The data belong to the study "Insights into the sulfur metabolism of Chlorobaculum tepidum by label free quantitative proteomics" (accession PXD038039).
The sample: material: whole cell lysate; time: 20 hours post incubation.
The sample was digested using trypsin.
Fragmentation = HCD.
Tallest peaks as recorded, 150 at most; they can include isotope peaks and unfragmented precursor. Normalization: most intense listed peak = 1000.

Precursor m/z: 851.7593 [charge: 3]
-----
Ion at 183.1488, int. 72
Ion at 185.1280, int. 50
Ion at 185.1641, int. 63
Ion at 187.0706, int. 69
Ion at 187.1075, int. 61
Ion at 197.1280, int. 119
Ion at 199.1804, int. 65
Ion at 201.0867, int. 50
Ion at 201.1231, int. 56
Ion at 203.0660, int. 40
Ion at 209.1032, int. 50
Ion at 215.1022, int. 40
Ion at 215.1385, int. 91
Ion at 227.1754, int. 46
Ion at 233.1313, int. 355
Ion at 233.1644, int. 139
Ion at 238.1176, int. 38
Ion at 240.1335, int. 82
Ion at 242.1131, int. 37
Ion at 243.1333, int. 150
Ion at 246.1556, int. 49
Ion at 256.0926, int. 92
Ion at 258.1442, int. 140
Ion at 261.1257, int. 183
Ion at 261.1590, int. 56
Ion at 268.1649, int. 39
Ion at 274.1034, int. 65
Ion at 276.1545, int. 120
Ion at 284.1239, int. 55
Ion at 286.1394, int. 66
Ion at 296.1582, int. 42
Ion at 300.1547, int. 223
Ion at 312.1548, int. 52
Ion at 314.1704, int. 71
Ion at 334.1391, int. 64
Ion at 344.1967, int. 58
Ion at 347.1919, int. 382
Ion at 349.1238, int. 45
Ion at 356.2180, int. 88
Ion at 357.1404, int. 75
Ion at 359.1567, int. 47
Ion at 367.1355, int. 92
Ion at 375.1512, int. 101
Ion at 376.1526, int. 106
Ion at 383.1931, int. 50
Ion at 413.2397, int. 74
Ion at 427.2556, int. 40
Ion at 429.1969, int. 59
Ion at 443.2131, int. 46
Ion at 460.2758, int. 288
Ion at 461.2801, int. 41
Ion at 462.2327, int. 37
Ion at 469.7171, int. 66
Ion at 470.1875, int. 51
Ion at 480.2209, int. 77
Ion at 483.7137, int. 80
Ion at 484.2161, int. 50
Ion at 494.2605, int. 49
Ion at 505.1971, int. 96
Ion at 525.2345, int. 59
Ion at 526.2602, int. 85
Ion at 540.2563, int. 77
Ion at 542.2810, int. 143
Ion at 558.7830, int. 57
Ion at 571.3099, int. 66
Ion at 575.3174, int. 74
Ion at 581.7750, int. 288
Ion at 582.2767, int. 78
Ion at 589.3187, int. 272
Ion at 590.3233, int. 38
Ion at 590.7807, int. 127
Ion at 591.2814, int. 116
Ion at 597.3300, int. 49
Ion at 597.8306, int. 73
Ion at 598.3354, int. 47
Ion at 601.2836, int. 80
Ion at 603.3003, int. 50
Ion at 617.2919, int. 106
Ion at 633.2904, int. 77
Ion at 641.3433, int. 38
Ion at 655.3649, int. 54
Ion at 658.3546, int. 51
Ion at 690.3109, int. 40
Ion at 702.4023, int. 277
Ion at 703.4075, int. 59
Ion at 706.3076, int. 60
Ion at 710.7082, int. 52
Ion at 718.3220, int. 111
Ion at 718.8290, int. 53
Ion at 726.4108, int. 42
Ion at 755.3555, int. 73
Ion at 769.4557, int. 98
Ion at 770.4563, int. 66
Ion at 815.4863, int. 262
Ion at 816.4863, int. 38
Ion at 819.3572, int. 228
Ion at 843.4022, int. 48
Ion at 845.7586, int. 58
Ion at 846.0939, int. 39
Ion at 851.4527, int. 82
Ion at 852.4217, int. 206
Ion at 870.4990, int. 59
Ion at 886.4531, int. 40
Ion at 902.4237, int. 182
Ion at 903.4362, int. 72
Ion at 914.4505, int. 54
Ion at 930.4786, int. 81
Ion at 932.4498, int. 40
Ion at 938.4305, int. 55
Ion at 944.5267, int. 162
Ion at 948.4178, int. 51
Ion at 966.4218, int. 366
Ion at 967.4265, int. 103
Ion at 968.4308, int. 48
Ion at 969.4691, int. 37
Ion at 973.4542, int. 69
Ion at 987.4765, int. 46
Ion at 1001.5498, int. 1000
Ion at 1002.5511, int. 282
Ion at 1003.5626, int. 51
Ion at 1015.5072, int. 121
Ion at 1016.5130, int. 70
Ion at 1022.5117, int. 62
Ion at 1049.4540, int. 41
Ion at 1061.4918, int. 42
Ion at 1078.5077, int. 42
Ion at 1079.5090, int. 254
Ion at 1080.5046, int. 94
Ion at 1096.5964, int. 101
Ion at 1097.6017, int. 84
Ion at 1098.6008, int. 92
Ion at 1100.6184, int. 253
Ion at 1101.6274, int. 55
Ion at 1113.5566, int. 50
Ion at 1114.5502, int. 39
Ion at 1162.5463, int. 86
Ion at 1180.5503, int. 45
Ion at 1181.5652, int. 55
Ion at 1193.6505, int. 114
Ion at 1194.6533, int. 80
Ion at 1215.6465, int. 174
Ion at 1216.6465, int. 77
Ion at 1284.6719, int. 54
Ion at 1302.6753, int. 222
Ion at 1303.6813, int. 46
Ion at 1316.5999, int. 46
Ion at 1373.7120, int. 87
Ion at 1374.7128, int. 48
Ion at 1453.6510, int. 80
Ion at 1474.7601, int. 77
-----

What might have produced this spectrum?
M(+15.99)LDEKGEFLTASDVGELLEIAEK, confident

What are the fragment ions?
276.1545: y2 | 347.1919: y3 | 460.2758: y4 | 589.3187: y5 | 702.4023: y6 | 815.4863: y7 | 944.5267: y8 | 1001.5498: y9 | 1100.6184: y10 | 1215.6465: y11 | 1302.6753: y12 | 1373.7120: y13 | 1474.7601: y14 | 261.1257: b2 | 376.1526: b3 | 505.1971: b4 | 633.2904: b5 | 690.3109: b6 | 819.3572: b7 | 966.4218: b8 | 483.7137: b8(2+) | 1079.5090: b9 | 540.2563: b9(2+) | 1180.5503: b10 | 590.7807: b10(2+) | 1453.6510: b13 | 258.1442: y2-H2O | 571.3099: y5-H2O | 1284.6719: y12-H2O | 197.1280: b2-CH4SO | 312.1548: b3-CH4SO | 755.3555: b7-CH4SO | 902.4237: b8-CH4SO | 948.4178: b8-H2O | 1015.5072: b9-CH4SO | 1061.4918: b9-H2O | 1162.5463: b10-H2O | 581.7750: b10-H2O(2+) | 617.2919: b11-H2O(2+) | 718.3220: b13-H2O(2+) | 233.1313: a2 | 938.4305: a8 | 845.7586: p-H2O(3+) | 185.1280: internal IA | 187.0706: internal GE | 187.1075: internal DV-CO | 199.1804: internal LL-CO | 201.0867: internal AE | 203.0660: internal SD | 215.1022: internal DV | 215.1385: internal LT | 227.1754: internal LL | 233.1644: internal FL-CO | 243.1333: internal EL | 256.0926: internal ASD-H2O | 261.1590: internal FL | 274.1034: internal ASD | 286.1394: internal VGE | 296.1582: internal EIA-H2O | 300.1547: internal GEL | 314.1704: internal EIA | 334.1391: internal GEF | 356.2180: internal ELL | 359.1567: internal SDVG | 375.1512: internal TASD | 413.2397: internal GELL | 427.2556: internal LEIA | 443.2131: internal EIAE | 462.2327: internal KGEF | 461.2801: y4 13C | 484.2161: b8(2+) 13C | 582.2767: b10-H2O(2+) 13C | 590.3233: y5 13C | 591.2814: b10(2+) 13C | 703.4075: y6 13C | 718.8290: b13-H2O(2+) 13C | 816.4863: y7 13C | 846.0939: p-H2O(3+) 13C | 967.4265: b8 13C | 968.4308: b8 13C2 | 1002.5511: y9 13C | 1003.5626: y9 13C2 | 1016.5130: b9-CH4SO 13C | 1080.5046: b9 13C | 1101.6274: y10 13C | 1216.6465: y11 13C | 1303.6813: y12 13C | 1374.7128: y13 13C

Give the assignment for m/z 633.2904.
m/z 633.2904 is assigned as b5, that is, the first 5 residues (MLDEK), charge 1+.

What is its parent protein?
Phosphoglucomutase/phosphomannomutase family protein (CT0260, Q8KFR2), residues 119 to 141.

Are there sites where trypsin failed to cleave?
1, after K5.

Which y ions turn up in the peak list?
y2, y3, y4, y5, y6, y7, y8, y9, y10, y11, y12, y13 and y14.